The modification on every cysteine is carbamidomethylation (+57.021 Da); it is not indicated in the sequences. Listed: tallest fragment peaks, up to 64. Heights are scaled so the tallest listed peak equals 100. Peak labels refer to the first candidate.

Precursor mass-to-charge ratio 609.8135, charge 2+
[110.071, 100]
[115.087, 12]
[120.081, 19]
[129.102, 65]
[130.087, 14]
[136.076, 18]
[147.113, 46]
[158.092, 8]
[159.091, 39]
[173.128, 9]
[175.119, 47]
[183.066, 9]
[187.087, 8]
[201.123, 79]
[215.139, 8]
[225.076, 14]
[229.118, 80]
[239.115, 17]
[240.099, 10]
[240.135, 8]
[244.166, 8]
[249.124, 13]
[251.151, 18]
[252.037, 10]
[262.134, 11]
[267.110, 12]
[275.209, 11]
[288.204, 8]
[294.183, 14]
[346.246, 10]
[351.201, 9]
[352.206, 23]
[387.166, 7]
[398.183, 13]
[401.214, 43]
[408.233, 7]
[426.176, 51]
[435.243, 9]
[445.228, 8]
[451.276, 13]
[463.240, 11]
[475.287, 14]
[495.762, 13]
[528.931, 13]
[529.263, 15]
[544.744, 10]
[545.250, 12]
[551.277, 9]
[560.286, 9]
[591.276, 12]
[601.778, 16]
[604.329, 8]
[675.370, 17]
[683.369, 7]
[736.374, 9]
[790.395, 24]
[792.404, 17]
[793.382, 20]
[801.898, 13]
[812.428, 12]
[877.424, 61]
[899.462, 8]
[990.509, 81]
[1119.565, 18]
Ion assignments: y9 = 990.51, b2 = 229.12, a2 = 201.12, y1-18 = 129.10, y8 = 877.42, y1 = 147.11, y7 = 790.40, y10 = 1119.57, y6 = 675.37, y4 = 475.29, y1-17 = 130.09, y9^2+ = 495.76, y2 = 275.21, y3 = 346.25, y10^2+ = 560.29, y10-18^2+ = 551.28, y5 = 604.33
Proposed peptide: VELSDAEEAKK
Probability correct: 0.99
Could also be: none
Monoisotopic mass: 1217.6139 Da
Error: -1.2 ppm
Explained intensity: 42%
Bonds covered: 10 of 10
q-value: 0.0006
Neutral mass: 1217.612 Da
Residues the ladder does not order: none

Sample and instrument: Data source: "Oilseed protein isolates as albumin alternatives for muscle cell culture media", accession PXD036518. Sample details: organism: Brassica napus; material: rapeseed protein isolate; extract: alkaline extraction, acid precipitation, soluble at pH 7.2, ultrafiltration 3 kDa. Peptides were produced with trypsin as the protease. Instrument used: Orbitrap Exploris 480. Fragmentation used: HCD.